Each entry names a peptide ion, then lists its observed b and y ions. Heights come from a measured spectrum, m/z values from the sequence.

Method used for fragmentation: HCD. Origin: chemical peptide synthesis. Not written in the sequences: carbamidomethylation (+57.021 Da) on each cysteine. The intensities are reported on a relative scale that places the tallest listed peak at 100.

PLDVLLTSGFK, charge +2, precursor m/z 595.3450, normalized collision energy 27
(1092.630,28) = y(10)
(979.546,100) = y(9)
(864.519,19) = y(8)
(765.451,42) = y(7)
(652.366,30) = y(6)
(651.408,5) = b(6)
(539.282,16) = y(5)
(538.324,12) = b(5)
(438.235,7) = y(4)
(425.239,23) = b(4)
(351.203,5) = y(3)
(326.171,35) = b(3)
(211.144,33) = b(2)
(147.113,5) = y(1)

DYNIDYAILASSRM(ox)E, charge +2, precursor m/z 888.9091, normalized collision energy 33
(1498.721,3) = y(13)
(1482.722,2) = b(13)
(1384.678,9) = y(12)
(1271.594,47) = y(11)
(1156.567,25) = y(10)
(993.503,43) = y(9)
(968.436,7) = b(8)
(922.466,44) = y(8)
(855.352,18) = b(7)
(809.382,77) = y(7)
(784.315,8) = b(6)
(696.298,69) = y(6)
(625.261,55) = y(5)
(621.251,14) = b(5)
(538.229,18) = y(4)
(506.225,27) = b(4)
(451.197,8) = y(3)
(393.140,100) = b(3)
(295.096,8) = y(2)
(279.098,78) = b(2)
(148.060,2) = y(1)

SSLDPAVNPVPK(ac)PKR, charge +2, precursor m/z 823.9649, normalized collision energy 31
(1359.774,2) = y(12)
(1244.747,50) = y(11)
(1147.695,10) = y(10)
(1076.657,24) = y(9)
(977.589,95) = y(8)
(863.546,100) = y(7)
(784.384,9) = b(8)
(766.493,7) = y(6)
(680.391,8) = y(12)++
(670.341,25) = b(7)
(667.425,58) = y(5)
(622.877,82) = y(11)++
(571.272,19) = b(6)
(538.832,3) = y(9)++
(500.235,3) = b(5)
(489.298,3) = y(8)++
(432.277,3) = y(7)++
(403.182,19) = b(4)
(400.267,15) = y(3)
(175.119,6) = y(1)
(175.071,13) = b(2)

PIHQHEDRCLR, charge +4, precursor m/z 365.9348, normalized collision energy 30
(625.794,27) = y(9)++
(604.335,4) = y(4)
(557.265,81) = y(8)++
(493.235,91) = y(7)++
(455.226,14) = y(10)+++
(448.234,12) = y(3)
(424.706,38) = y(6)++
(417.532,100) = y(9)+++
(360.185,46) = y(5)++
(348.203,7) = b(3)
(329.159,12) = y(7)+++
(302.671,36) = y(4)++
(288.203,4) = y(2)
(211.144,2) = b(2)
(175.119,24) = y(1)
(174.605,2) = b(3)++

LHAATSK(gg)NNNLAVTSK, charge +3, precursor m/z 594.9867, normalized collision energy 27
(1202.649,2) = y(10)
(960.511,37) = y(9)
(937.485,3) = b(8)
(846.468,35) = y(8)
(835.434,8) = y(15)++
(823.442,8) = b(7)
(818.924,2) = b(15)++
(775.408,4) = b(14)++
(766.905,92) = y(14)++
(732.425,39) = y(7)
(731.386,17) = y(13)++
(724.884,8) = b(13)++
(695.868,16) = y(12)++
(675.350,12) = b(12)++
(645.344,13) = y(11)++
(639.831,11) = b(11)++
(618.382,44) = y(6)
(601.828,8) = y(10)++
(583.289,37) = b(10)++
(581.304,9) = b(6)
(526.268,8) = b(9)++
(505.298,72) = y(5)
(494.272,14) = b(5)
(480.759,3) = y(9)++
(469.246,10) = b(8)++
(434.261,30) = y(4)
(412.225,7) = b(7)++
(393.224,11) = b(4)
(335.193,63) = y(3)
(322.187,27) = b(3)
(251.150,100) = b(2)
(234.145,23) = y(2)
(147.113,10) = y(1)

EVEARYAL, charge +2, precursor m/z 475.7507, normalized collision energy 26
(819.400,8) = b(7)
(722.383,100) = y(6)
(593.341,42) = y(5)
(522.303,16) = y(4)
(229.118,16) = b(2)
(203.139,13) = y(2)
(132.102,45) = y(1)

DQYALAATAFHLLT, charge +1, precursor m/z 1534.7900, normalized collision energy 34
(1415.732,11) = b(13)
(1302.648,22) = b(12)
(1189.564,46) = b(11)
(1052.505,12) = b(10)
(905.436,13) = b(9)
(834.399,23) = b(8)
(802.446,8) = y(7)
(733.352,31) = b(7)
(662.314,55) = b(6)
(630.361,11) = y(5)
(591.277,46) = b(5)
(483.293,35) = y(4)
(478.193,100) = b(4)
(407.156,68) = b(3)
(244.093,65) = b(2)

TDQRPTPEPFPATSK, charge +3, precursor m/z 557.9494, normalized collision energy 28
(1169.559,2) = b(10)
(973.499,6) = y(9)
(925.437,36) = b(8)
(876.446,4) = y(8)
(796.395,2) = b(7)
(785.897,8) = y(14)++
(747.404,100) = y(7)
(728.383,19) = y(13)++
(699.342,43) = b(6)
(664.354,4) = y(12)++
(650.351,12) = y(6)
(598.294,5) = b(5)
(586.303,1) = y(11)++
(585.283,3) = b(10)++
(511.749,10) = b(9)++
(503.282,71) = y(5)
(501.242,9) = b(4)
(487.253,11) = y(9)++
(463.222,24) = b(8)++
(406.230,2) = y(4)
(398.701,10) = b(7)++
(374.205,46) = y(7)++
(350.175,8) = b(6)++
(335.193,5) = y(3)
(299.651,2) = b(5)++
(252.145,7) = y(5)++
(251.124,1) = b(4)++
(234.145,3) = y(2)
(217.082,15) = b(2)
(147.113,2) = y(1)

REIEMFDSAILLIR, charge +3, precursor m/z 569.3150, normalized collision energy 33
(1192.567,7) = b(10)
(1079.483,35) = b(9)
(1047.620,4) = y(9)
(1008.445,10) = b(8)
(921.413,29) = b(7)
(900.551,24) = y(8)
(806.387,15) = b(6)
(785.524,26) = y(7)
(698.492,22) = y(6)
(659.318,75) = b(5)
(627.455,66) = y(5)
(528.278,40) = b(4)
(514.371,100) = y(4)
(504.726,4) = b(8)++
(461.210,2) = b(7)++
(403.697,3) = b(6)++
(401.287,49) = y(3)
(399.235,7) = b(3)
(314.231,3) = y(5)++
(288.203,18) = y(2)
(286.151,2) = b(2)
(257.689,2) = y(4)++
(175.119,16) = y(1)

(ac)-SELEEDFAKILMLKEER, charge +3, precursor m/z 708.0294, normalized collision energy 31
(1230.724,4) = y(10)
(1204.573,3) = b(10)
(1159.687,7) = y(9)
(1031.592,21) = y(8)
(997.019,7) = y(16)++
(932.498,45) = y(15)++
(918.508,26) = y(7)
(875.956,100) = y(14)++
(811.435,56) = y(13)++
(805.424,21) = y(6)
(746.913,24) = y(12)++
(689.400,19) = y(11)++
(674.383,15) = y(5)
(615.866,9) = y(10)++
(580.347,10) = y(9)++
(561.299,16) = y(4)
(516.299,3) = y(8)++
(501.219,6) = b(4)
(459.758,2) = y(7)++
(433.204,11) = y(3)
(403.215,4) = y(6)++
(372.177,26) = b(3)
(304.162,14) = y(2)
(259.092,14) = b(2)
(175.119,11) = y(1)
(130.050,24) = b(1)